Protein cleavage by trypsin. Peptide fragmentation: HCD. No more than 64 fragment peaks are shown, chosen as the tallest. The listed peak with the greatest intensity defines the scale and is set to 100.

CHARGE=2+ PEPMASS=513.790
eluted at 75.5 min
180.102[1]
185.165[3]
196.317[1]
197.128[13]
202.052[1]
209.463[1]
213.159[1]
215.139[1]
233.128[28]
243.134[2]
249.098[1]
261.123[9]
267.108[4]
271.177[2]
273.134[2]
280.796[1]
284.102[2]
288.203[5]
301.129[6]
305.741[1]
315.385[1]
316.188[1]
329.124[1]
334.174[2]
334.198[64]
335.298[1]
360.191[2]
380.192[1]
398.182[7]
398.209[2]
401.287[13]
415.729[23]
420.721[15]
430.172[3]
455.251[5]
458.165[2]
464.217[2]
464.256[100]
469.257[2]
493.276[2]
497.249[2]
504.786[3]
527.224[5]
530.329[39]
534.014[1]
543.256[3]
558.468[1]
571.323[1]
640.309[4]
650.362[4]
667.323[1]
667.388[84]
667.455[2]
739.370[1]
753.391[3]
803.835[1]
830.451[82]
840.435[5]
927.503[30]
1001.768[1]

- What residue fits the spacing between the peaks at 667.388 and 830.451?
  Observed 163.063, residue mass 163.063, matched to tyrosine (Y).

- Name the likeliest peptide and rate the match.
  VPYHELIR
How sure: almost certain, 99%

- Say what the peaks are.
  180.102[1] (?)
185.165[3] (?)
196.317[1] (?)
197.128[13] (b(2))
202.052[1] (?)
209.463[1] (?)
213.159[1] (?)
215.139[1] (internal EL-CO)
233.128[28] (internal PY-CO)
243.134[2] (internal EL)
249.098[1] (internal HE-H2O)
261.123[9] (internal PY)
267.108[4] (internal HE)
271.177[2] (y(2)-NH3)
273.134[2] (internal YH-CO)
280.796[1] (?)
284.102[2] (?)
288.203[5] (y(2))
301.129[6] (internal YH)
305.741[1] (?)
315.385[1] (?)
316.188[1] (?)
329.124[1] (?)
334.174[2] (?)
334.198[64] (y(5)^2+)
335.298[1] (?)
360.191[2] (b(3))
380.192[1] (internal HEL)
398.182[7] (internal PYH)
398.209[2] (?)
401.287[13] (y(3))
415.729[23] (y(6)^2+)
420.721[15] (?)
430.172[3] (internal YHE)
455.251[5] (y(7)-H2O^2+)
458.165[2] (?)
464.217[2] (?)
464.256[100] (y(7)^2+)
469.257[2] (a(4))
493.276[2] (internal HELI)
497.249[2] (b(4))
504.786[3] (prec-H2O^2+)
527.224[5] (internal PYHE)
530.329[39] (y(4))
534.014[1] (?)
543.256[3] (internal YHEL)
558.468[1] (?)
571.323[1] (?)
640.309[4] (internal PYHEL)
650.362[4] (y(5)-NH3)
667.323[1] (?)
667.388[84] (y(5))
667.455[2] (?)
739.370[1] (b(6))
753.391[3] (internal PYHELI)
803.835[1] (?)
830.451[82] (y(6))
840.435[5] (?)
927.503[30] (y(7))
1001.768[1] (?)

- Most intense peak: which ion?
  The identity of the m/z 464.256 peak is y(7)^2+: the last 7 residues (PYHELIR), charge 2+.

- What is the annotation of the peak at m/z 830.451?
  It is y(6) at m/z 830.451: the last 6 residues (YHELIR), charge 1+.

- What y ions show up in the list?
  y2, y3, y4, y5, y6 and y7.

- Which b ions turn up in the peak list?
  b2, b3, b4 and b6.